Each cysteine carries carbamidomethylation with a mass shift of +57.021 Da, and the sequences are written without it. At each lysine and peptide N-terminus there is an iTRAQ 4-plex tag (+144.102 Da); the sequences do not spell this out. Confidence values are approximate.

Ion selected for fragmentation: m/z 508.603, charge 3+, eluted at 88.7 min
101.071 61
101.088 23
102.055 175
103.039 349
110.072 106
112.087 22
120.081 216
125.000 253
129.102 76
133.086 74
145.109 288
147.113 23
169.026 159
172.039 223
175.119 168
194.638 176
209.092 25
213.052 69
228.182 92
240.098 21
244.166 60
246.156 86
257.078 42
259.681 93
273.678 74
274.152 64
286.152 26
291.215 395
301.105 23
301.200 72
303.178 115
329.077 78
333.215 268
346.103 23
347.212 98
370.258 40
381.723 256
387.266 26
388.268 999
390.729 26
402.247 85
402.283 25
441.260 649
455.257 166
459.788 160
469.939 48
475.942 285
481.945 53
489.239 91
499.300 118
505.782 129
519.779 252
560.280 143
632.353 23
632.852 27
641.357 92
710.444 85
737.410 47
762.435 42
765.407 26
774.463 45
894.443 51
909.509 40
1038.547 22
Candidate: EKFS[Phospho]FEPK 99%
PTMs: phosphorylation on S4; Theoretical neutral mass: 1522.7798 Da; Share of listed intensity explained: 46%; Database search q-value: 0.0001; Protein match: Ribosomal protein S6 kinase beta-1 (Rps6kb1, Q8BSK8); Taxon: Mus musculus; Observed mass: 1522.787 Da; Order not fixed by the main ion series: S4-E6
Peak annotations: 291.215: y1 | 388.268: y2 | 194.638: y2++ | 274.152: b1 | 273.678: b2++ | 347.212: b3++ | 370.258: y2-H2O | 499.300: y3-H2O | 762.435: b4-H3PO4 | 381.723: b4-H3PO4++ | 909.509: b5-H3PO4 | 455.257: b5-H3PO4++ | 1038.547: b6-H3PO4 | 519.779: b6-H3PO4++ | 246.156: a1 | 475.942: precursor-H3PO4+++ | 102.055: imm E | 120.081: imm F | 145.109: intact tag

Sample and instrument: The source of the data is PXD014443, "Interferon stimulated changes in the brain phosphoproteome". Sample organism: Mus musculus. Sample conditions: material: primary astrocytes; extract: singly phosphorylated peptides; fraction: 2. Digestion was done with trypsin. Data acquired on Q Exactive.